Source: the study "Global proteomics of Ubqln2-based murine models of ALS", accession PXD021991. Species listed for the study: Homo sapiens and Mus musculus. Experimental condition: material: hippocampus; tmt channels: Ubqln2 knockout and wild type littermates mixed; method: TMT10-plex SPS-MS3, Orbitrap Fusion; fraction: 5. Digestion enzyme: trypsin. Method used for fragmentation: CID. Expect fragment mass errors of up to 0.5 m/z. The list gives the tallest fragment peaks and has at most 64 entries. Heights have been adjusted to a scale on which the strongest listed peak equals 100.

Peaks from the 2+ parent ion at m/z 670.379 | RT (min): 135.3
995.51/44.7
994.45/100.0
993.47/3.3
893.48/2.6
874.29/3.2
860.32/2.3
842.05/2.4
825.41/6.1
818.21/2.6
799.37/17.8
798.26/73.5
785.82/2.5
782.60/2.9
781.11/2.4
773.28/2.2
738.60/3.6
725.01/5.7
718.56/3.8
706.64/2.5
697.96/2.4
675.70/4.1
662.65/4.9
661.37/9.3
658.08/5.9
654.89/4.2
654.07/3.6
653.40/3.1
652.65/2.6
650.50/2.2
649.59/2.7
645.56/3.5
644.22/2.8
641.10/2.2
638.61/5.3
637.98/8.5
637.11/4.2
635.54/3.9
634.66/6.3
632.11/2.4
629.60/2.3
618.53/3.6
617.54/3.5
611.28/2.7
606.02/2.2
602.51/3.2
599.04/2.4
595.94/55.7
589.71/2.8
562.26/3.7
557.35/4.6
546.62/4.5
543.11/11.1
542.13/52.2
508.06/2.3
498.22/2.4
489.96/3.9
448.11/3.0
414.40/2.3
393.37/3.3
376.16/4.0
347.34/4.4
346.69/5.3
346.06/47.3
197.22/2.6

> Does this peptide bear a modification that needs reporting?
Yes: a TMT 6/10/11-plex tag on the N-terminus.

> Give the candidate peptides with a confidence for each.
[+229.1629]-SPTSPVPVPVM, 0.95

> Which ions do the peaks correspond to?
346.06 -> y3; 542.13 -> y5; 543.11 -> y5 iso1; 661.37 -> prec-H2O(2+); 798.26 -> b6; 799.37 -> b6 iso1; 825.41 -> y8; 994.45 -> b8; 995.51 -> b8 iso1

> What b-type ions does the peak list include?
b6 and b8.